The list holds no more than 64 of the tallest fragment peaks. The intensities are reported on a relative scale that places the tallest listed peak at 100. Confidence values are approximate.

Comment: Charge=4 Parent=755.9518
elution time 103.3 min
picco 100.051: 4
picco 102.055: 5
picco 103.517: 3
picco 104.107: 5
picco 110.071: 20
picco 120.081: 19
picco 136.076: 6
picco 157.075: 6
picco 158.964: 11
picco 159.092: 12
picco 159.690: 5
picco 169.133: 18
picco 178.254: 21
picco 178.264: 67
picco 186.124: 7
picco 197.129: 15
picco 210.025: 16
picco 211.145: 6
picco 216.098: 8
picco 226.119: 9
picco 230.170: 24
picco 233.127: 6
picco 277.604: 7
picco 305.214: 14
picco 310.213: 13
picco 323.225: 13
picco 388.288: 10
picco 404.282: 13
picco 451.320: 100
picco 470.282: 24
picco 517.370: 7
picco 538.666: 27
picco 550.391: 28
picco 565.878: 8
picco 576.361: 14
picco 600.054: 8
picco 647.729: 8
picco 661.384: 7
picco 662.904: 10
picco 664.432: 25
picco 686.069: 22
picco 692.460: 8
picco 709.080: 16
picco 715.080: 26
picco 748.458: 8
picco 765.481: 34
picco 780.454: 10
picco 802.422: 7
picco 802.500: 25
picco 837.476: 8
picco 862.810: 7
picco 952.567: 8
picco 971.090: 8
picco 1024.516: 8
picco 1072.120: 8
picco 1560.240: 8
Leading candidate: (+304.21)-VIGIDHIK(+304.21)ELVDDSITNVK(+304.21) (very strong, 99%)
Modifications: a TMTpro tag on the N-terminus, a TMTpro tag on K8 and a TMTpro tag on K19 | Elemental formula: C117[13C]21H233N27[15N]6O40 | Theoretical neutral mass: 3019.7739 Da | Error: +1.4 ppm | Bonds covered: 13 of 18 | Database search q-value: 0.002 | Source protein: Protein-L-isoaspartate(D-aspartate) O-methyltransferase (Pcmt1, P23506) | Location: 106-124 | Taxon: Mus musculus | Residues the ladder does not order: G3-D5, I7-E9, V11-D12
Marked peaks: 102.055: immonium E | 110.071: immonium H | 216.098: int(TN) | 305.214: whole tag | 404.282: b1 | 451.320: y1 | 470.282: b6^2 | 517.370: b2 | 538.666: b9^3 | 550.391: y2 | 576.361: b10^3 | 647.729: b12^3 | 664.432: y3 | 686.069: b13^3 | 715.080: b14^3 | 748.458: y4-17 | 765.481: y4 | 802.500: b5 | 971.090: b12^2 | 1072.120: b14^2

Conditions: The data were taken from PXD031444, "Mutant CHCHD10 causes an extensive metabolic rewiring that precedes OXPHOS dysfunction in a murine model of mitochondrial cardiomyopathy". The sample was sourced from Mus musculus. Experimental condition: material: heart. The protein sample was treated with trypsin for digestion. Spectra were recorded on Orbitrap Fusion Lumos using HCD fragmentation.